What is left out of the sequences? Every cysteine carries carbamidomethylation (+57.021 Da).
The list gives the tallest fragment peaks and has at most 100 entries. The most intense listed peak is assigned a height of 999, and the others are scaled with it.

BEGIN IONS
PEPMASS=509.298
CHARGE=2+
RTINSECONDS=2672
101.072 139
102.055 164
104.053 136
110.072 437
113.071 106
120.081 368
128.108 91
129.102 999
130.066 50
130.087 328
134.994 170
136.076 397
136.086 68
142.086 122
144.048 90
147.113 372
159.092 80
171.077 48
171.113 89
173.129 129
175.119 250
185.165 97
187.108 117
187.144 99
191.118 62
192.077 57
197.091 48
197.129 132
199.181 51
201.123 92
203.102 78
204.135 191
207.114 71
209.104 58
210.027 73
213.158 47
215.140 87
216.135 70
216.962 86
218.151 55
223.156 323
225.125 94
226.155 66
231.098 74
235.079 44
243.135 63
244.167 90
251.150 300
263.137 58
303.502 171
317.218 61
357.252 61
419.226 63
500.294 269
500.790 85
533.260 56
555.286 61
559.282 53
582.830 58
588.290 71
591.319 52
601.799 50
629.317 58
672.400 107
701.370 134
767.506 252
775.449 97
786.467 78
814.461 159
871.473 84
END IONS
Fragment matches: 147.11 is y1+ +K, 204.14 is y2+ +G, 317.22 is y3+ +L, 672.40 is y6+ +QNL, 588.29 is b4+, 701.37 is b5+ +L, 814.46 is b6+ +L, 871.47 is b7+ +G, 129.10 is y1-H2O+, 130.09 is y1-NH3+, 187.11 is y2-NH3+, 786.47 is a6+, 500.29 is prec-H2O++, 500.79 is prec-NH3++, 101.07 is immonium Q, 120.08 is immonium F
Plausible peptides:
1) (+42.01)-FRQNLLGK: 70%
Neutral mass: 1016.581 Da

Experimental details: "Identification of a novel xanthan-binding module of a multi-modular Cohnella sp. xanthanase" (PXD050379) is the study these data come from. The sample originates from Cohnella sp. Sample details: strain: 56 VKM B-36720; genome: JAZDQE000000000; material: culture supernatant (secretome); extract: in-gel tryptic digest. The digest was prepared with trypsin. These are HCD spectra acquired on Q Exactive HF.